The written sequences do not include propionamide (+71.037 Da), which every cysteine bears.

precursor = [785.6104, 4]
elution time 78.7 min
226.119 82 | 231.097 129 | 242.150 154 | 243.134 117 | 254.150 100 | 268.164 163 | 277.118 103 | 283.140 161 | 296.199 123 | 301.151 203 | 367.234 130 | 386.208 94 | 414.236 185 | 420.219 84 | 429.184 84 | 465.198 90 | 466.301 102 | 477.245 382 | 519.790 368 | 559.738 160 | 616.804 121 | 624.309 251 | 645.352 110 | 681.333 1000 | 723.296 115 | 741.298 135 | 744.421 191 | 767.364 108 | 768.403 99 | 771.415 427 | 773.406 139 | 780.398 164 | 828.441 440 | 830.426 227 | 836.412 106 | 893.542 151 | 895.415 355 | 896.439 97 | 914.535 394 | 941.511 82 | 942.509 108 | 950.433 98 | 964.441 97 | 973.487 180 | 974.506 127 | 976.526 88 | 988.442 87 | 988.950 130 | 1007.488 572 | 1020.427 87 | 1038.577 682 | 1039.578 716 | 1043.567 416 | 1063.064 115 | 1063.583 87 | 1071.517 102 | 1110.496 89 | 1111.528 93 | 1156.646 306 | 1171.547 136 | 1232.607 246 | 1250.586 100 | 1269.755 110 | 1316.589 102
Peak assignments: {"y4": 420.219, "y5": 477.245, "y6": 624.309, "y7": 681.333, "y8": 780.398, "y9": 895.415, "b4": 465.198, "b6": 741.298, "b9": 1110.496, "b6-H2O": 723.296, "b8-H2O": 964.441}
Peptide call: FSTEFELQQLEEFKENNMDVGFGSGTR
Estimated confidence: fairly confident
Alternative assignments: nothing close
Modifications: none; Elemental formula: C137H203N35O48S; Monoisotopic mass: 3138.4240 Da; Explained intensity: 22%; Backbone bonds with an ion: 9 of 26; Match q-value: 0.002; Protein match: Aminopeptidase N (ANPEP, P79098); Location: 908-934; Organism: Bos taurus

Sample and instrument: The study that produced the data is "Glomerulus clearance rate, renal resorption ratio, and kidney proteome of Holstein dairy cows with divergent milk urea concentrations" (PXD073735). The origin of the sample is Bos taurus. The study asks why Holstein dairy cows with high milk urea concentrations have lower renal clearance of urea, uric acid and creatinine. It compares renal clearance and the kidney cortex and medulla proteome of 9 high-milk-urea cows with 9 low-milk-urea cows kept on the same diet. Conditions of this sample: strain: German Holstein; material: kidney cortex and medulla; medium: total mixed ration, 15% crude protein. The protease used was trypsin. MS instrument: Q Exactive HF.